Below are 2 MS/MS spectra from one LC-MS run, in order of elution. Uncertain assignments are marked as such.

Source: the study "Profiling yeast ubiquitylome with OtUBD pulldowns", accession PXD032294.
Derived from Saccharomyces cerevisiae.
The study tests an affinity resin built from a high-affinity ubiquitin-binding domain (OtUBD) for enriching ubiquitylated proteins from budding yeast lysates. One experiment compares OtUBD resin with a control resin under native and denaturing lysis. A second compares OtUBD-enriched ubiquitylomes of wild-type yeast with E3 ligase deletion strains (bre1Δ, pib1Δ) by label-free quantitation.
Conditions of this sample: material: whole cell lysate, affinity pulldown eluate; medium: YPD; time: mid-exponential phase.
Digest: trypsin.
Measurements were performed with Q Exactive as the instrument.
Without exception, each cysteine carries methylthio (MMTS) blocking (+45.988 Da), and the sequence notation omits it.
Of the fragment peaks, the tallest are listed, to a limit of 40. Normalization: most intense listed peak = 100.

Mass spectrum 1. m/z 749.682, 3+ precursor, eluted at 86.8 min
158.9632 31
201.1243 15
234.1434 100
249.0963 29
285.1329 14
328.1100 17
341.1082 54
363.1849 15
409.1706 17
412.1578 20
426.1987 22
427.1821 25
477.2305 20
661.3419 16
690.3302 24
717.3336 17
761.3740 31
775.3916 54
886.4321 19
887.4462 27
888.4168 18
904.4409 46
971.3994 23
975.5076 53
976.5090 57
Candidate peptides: no reliable match

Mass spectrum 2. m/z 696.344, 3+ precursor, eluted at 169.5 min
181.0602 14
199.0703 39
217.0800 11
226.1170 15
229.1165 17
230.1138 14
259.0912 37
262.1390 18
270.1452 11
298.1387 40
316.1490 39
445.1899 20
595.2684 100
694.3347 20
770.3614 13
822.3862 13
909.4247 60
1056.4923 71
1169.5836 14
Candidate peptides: none found